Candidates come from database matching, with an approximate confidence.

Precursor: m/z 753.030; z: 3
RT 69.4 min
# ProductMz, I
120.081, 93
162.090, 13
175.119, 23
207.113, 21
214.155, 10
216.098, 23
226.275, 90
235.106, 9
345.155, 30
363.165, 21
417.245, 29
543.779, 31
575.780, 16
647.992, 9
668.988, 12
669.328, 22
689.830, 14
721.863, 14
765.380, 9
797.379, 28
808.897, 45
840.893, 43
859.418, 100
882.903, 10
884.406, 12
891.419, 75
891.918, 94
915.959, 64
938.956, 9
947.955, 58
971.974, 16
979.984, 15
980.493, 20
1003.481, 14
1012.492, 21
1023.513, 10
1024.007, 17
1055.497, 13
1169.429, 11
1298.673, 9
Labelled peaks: imm(F) at 120.081 | y1 at 175.119 | a2 at 207.113 | int(SQ) at 216.098 | b2 at 235.106 | b3-H2O at 345.155 | b3 at 363.165 | y3 at 417.245 | y9-CH4SO²⁺ at 543.779 | y9²⁺ at 575.780 | y11²⁺ at 689.830 | y13-CH4SO²⁺ at 765.380 | y13²⁺ at 797.379 | y14-CH4SO²⁺ at 808.897 | y14²⁺ at 840.893 | y15-CH4SO²⁺ at 859.418 | y15-NH3²⁺ at 882.903 | y15²⁺ at 891.419 | y15²⁺ iso1 at 891.918 | y16-CH4SO²⁺ at 915.959 | y16-H2O²⁺ at 938.956 | y16²⁺ at 947.955 | y17-NH3²⁺ at 1003.481 | y18-CH4SO²⁺ at 1023.513 | y18-CH4SO²⁺ iso1 at 1024.007 | y18²⁺ at 1055.497
Best match: FSQLTSSQLDTVM[Oxidation]RDDLER - near certain
PTMs: oxidation on M13
Elemental formula: C93H153N27O36S
Calculated mass: 2256.0692 Da
Intensity explained: 77%
Backbone bonds with an ion: 10 of 18
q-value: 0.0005

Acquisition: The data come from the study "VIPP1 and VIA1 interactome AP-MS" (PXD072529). The study's record names Synechocystis sp. PCC 6803 and Chlamydomonas reinhardtii. The digesting enzyme was trypsin. Ion dissociation was performed by HCD.